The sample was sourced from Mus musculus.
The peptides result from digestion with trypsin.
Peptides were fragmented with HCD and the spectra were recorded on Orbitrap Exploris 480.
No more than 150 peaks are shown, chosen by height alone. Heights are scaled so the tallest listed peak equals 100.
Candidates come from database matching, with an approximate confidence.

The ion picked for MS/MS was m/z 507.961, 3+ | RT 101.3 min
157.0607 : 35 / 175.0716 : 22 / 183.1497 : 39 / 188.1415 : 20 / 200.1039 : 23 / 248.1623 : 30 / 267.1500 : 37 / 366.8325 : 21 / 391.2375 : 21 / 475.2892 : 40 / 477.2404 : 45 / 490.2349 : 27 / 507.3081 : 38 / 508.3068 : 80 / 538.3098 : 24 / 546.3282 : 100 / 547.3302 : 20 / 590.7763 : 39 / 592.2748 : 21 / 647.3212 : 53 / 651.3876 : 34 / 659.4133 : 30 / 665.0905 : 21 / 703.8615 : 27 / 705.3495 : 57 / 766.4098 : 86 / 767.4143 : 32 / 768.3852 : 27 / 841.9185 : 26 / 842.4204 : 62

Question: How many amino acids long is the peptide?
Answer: 14 amino acid residues.

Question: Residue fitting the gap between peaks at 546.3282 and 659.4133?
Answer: The residue mass of leucine or isoleucine (L/I) is 113.0841, which matches the gap of 113.0851.

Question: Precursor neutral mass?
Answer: With 1.00728 as the proton mass, (m/z − 1.00728) × 3 = 1520.861 Da.

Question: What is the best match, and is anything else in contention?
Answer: KYVFLDPLAGAVTK
Reliability: confident, 99%

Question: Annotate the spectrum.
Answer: y2 at 248.1623; y5 at 475.2892; y6 at 546.3282; y7 at 659.4133; b3 at 391.2375; b4 at 538.3098; b5 at 651.3876; b6 at 766.4098; int(AGA) at 200.1039; y6 13C at 547.3302; b6 13C at 767.4143